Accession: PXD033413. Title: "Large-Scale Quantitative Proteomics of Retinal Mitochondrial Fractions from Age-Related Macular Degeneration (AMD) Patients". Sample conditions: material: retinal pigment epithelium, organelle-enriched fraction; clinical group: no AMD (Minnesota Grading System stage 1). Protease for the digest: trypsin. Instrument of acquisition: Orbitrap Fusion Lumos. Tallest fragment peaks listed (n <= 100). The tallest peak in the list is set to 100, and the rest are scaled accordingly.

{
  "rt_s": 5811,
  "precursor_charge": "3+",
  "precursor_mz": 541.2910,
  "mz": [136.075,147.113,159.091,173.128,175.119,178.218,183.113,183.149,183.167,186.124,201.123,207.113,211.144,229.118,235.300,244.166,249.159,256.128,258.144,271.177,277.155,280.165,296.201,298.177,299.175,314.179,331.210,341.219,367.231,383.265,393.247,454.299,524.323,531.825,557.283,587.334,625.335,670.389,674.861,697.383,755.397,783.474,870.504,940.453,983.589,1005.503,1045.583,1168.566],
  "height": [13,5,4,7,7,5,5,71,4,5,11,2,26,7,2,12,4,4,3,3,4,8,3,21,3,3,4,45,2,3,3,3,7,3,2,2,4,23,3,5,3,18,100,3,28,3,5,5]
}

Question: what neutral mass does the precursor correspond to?
Subtract 1.00728 from the m/z and multiply the result by 3: 1620.851 Da.

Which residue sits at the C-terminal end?
Lysine (K)

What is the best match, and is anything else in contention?
LDYGKWELYIPPK
Posterior probability: 0.99

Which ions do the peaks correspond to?
341.219 (y(3)); 136.075 (immonium Y); 244.166 (y(2)); 201.123 (a(2)); 229.118 (b(2)); 147.113 (y(1)); 1045.583 (y(8)); 1168.566 (b(9)); 697.383 (y(11)(2+)); 159.091 (immonium W); 1005.503 (b(8)); 454.299 (y(4)); 587.334 (y(9)(2+))

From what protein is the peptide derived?
1,4-alpha-glucan-branching enzyme (GBE1, Q04446), residues 117 to 129.

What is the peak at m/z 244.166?
mz=244.166; ion=y(2); description=the last 2 residues (PK), charge 1+